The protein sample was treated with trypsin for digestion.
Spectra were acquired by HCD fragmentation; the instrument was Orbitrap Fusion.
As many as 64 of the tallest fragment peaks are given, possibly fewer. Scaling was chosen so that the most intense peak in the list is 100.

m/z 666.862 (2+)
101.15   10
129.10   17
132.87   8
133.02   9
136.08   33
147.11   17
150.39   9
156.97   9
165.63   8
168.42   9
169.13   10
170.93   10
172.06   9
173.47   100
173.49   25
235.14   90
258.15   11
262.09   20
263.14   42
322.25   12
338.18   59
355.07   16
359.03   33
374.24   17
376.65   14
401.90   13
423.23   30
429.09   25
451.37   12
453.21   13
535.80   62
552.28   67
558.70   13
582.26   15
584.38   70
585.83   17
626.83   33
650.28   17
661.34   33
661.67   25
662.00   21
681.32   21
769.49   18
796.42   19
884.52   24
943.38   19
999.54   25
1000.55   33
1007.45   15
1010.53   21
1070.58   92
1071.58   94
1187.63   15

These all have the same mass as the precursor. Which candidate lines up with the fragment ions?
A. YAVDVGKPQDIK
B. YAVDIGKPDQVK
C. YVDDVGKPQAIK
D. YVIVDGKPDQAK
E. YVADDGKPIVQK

Pick E, YVADDGKPIVQK. b and y ions that find a matching peak: 3 for A, 4 for B, 4 for C, 4 for D and 9 for E.

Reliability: confident, 99%
Fragment matches: 147.11 -> y1 +K | 374.24 -> y3 +VQ | 584.38 -> y5 +PI | 769.49 -> y7 +GK | 884.52 -> y8 +D | 999.54 -> y9 +D | 1070.58 -> y10 +A | 535.80 -> y10++ | 263.14 -> b2 +YV | 129.10 -> y1-H2O | 258.15 -> y2-NH3 | 235.14 -> a2 | 136.08 -> imm Y | 1071.58 -> y10 isotope